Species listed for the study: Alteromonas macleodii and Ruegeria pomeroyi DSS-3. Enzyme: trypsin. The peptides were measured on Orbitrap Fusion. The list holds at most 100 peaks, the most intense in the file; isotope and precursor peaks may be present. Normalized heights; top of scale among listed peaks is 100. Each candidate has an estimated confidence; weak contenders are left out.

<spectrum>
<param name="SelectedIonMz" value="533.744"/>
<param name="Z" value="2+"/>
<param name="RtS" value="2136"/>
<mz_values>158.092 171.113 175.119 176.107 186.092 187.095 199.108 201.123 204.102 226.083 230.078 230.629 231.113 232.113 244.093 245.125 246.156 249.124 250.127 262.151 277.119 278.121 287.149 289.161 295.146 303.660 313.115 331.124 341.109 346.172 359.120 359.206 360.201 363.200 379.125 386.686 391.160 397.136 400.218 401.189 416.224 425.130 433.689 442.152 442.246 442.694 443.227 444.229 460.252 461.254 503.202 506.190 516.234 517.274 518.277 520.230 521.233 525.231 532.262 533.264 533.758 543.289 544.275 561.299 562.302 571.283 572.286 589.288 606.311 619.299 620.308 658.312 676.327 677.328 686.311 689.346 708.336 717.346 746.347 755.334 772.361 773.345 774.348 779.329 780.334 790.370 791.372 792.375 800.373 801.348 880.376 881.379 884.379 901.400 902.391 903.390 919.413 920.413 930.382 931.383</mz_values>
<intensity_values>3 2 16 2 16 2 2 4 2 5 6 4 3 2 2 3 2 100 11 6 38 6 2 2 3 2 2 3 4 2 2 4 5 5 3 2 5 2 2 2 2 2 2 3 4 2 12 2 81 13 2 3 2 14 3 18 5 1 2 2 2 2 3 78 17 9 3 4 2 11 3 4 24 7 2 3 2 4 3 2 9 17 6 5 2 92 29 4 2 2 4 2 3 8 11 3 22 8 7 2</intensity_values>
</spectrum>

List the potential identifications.
FENDTPTSR
Reliability: almost certain

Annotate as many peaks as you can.
y1	175.119
y2	262.151
y3	363.200
y4	460.252
y4^2+	230.629
y5	561.299
y6	676.327
y7	790.370
y8	919.413
b2	277.119
b3	391.160
b4	506.190
y1-NH3	158.092
y2-NH3	245.125
y3-NH3	346.172
y4-H2O	442.246
y4-NH3	443.227
y5-H2O	543.289
y5-NH3	544.275
y6-H2O	658.312
y7-H2O	772.361
y7-NH3	773.345
y7-H2O^2+	386.686
y8-H2O	901.400
y8-NH3	902.391
a2	249.124
parent-NH3^2+	525.231
internal TP-CO	171.113
internal TP	199.108
internal EN-H2O	226.083
internal ND	230.078
internal EN	244.093
internal NDT-H2O	313.115
internal NDT	331.124
internal END-H2O	341.109
internal END	359.120
a2 iso1	250.127
b2 iso1	278.121
y4-NH3 iso1	444.229
y4 iso1	461.254
y5 iso1	562.302
y6 iso1	677.328
y7-NH3 iso1	774.348
y7 iso1	791.372
y7 iso2	792.375
y8-NH3 iso1	903.390
y8 iso1	920.413
Likely interfering peptide: FRNNGQTC(cam)VC(cam)ANR, charge 3, m/z 532.91; its peaks: y2 289.161, y3 360.201, y4 520.230, b4 532.262, b5 589.288, y5 619.299, b6 717.346, y6 779.329, y7 880.376